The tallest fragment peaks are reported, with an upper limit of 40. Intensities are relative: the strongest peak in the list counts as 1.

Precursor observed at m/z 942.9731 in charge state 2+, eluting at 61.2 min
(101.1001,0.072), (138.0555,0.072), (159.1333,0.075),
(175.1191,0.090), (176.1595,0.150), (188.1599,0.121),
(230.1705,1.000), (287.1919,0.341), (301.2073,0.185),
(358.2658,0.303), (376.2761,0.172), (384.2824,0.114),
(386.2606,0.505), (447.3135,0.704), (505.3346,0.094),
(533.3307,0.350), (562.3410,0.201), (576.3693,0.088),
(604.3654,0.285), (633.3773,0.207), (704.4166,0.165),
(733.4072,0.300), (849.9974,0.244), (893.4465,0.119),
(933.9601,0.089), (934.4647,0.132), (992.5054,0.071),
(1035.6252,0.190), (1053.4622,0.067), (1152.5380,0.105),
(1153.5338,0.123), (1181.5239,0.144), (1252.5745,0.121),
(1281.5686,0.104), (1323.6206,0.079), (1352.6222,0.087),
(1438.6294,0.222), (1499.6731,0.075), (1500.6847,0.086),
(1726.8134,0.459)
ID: [TMT6plex]-GVFAEC[Carbamidomethyl]C[Carbamidomethyl]QAADK[TMT6plex]A
Est. probability: 99%
Mods: a TMT 6/10/11-plex tag on the N-terminus, carbamidomethylation on C6, carbamidomethylation on C7 and a TMT 6/10/11-plex tag on K12 | Chemical formula: C74[13C]8H131N19[15N]2O25S2 | Calculated mass: 1883.9275 Da | Mass error: +2.2 ppm | Intensity explained: 76% | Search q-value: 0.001 | Protein match: Albumin (ALB, P49822) | Protein positions: 187-199 | Neutral mass: 1883.932 Da | Residues the ladder does not order: K12-A13
Identified fragments:
ion	m/z
cleaved tag	230.1705
b_1	287.1919
a_2	358.2658
b_2	386.2606
y_2	447.3135
a_3	505.3346
b_3	533.3307
y_3	562.3410
a_4	576.3693
b_4	604.3654
y_4	633.3773
y_5	704.4166
b_5	733.4072
b_6	893.4465
p-H2O²⁺	933.9601
p-NH3²⁺	934.4647
y_7	992.5054
b_7	1053.4622
y_8	1152.5380
a_8	1153.5338
b_8	1181.5239
b_9	1252.5745
y_9	1281.5686
b_10	1323.6206
y_10	1352.6222
b_11	1438.6294
y_11	1499.6731
y_11 iso1	1500.6847

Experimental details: The sample comes from Canis lupus. The enzyme used for digestion was trypsin. The measurements were made on Q Exactive.